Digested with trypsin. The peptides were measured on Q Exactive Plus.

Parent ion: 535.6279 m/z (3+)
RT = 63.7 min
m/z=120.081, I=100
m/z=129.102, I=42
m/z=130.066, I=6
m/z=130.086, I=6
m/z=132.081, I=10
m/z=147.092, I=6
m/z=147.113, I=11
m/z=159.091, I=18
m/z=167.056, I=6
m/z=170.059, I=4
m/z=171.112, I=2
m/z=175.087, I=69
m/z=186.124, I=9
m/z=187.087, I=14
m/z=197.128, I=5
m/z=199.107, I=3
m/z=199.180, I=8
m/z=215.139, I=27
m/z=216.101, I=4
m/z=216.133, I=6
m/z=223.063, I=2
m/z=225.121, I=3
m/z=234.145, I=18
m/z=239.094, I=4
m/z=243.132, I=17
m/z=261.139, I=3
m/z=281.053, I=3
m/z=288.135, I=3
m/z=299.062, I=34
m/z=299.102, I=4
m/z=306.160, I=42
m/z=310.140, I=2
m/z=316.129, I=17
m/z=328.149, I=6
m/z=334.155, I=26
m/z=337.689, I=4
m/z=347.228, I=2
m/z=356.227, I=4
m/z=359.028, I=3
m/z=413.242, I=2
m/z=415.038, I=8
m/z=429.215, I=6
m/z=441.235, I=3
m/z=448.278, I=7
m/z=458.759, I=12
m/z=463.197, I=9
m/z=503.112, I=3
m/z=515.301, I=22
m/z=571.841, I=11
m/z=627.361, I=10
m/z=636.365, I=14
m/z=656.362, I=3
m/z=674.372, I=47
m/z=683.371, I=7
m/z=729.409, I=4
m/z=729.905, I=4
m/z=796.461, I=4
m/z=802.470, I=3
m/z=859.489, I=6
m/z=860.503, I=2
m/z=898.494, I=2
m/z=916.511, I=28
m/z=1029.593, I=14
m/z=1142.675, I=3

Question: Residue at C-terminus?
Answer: Lysine (K)

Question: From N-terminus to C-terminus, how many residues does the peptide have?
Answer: A total of 14 residues.

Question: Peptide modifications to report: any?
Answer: No modifications to list.

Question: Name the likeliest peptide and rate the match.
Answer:
* FWELLGGKPETLSK | secure, 99%

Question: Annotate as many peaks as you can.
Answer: F immonium = 120.081; y6 = 674.372; a2 = 306.160; y1-H2O = 129.102; y9 = 916.511; internal-TL = 215.139; b2 = 334.155; y10^2 = 515.301; W immonium = 159.091; y2 = 234.145; internal-WE = 316.129; internal-EL = 243.132; y10 = 1029.593; y12^2 = 636.365; y9^2 = 458.759; y11^2 = 571.841; y1 = 147.113; y12-H2O^2 = 627.361; internal-GK = 186.124; b3 = 463.197; y4 = 448.278; internal-WEL = 429.215; y1-NH3 = 130.086; y2-H2O = 216.133; internal-PET = 328.149; y8 = 859.489; internal-TL-H2O = 197.128; internal-LGGK = 356.227; y13^2+i = 729.905; y6^2 = 337.689; y13^2 = 729.409; internal-PETL = 441.235; y11 = 1142.675; y6-H2O = 656.362; internal-EL-H2O = 225.121; internal-WE-CO = 288.135; y7 = 802.470; y3 = 347.228; y9-H2O = 898.494; internal-LG = 171.112; internal-PET-H2O = 310.140; internal-ELLG = 413.242